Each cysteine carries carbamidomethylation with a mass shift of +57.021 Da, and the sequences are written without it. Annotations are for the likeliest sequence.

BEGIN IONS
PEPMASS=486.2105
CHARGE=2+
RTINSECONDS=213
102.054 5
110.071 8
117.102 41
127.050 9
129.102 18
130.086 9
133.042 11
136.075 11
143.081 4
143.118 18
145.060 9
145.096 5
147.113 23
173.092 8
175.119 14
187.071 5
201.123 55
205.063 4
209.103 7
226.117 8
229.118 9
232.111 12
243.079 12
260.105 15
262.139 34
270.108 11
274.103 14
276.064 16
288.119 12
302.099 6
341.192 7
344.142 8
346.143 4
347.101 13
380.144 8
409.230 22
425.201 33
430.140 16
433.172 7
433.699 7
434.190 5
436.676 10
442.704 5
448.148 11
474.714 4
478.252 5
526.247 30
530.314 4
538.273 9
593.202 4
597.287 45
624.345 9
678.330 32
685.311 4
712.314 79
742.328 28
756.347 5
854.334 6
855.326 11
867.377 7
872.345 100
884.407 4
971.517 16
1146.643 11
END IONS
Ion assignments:
  147.113 y1 +K
  262.139 y2 +D
  425.201 y3 +Y
  526.247 y4 +T
  597.287 y5 +A
  712.314 y6 +D
  872.345 y7 +C
  436.676 y7++
  260.105 b2 +VC
  129.102 y1-H2O
  130.086 y1-NH3
  854.334 y7-H2O
  855.326 y7-NH3
  232.111 a2
  145.096 AT-CO internal
  173.092 AT internal
  187.071 DA internal
  270.108 DAT-H2O internal
  276.064 CD internal
  288.119 DAT internal
  347.101 CDA internal
  380.144 TYD internal
  448.148 CDAT internal
  133.042 C(cam) immonium
  136.075 Y immonium
Top candidate: VCDATYDK (0.99)
Modified residues: only the fixed ones
Calculated mass: 970.4066 Da
Mass error: -0.2 ppm
Matched intensity: 54%
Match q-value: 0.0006
Precursor neutral mass: 970.406 Da
Order not shown by the fragments: none

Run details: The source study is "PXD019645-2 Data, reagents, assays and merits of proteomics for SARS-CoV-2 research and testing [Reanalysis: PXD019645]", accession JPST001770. The digest was prepared with trypsin. Instrument used: Orbitrap Fusion Lumos.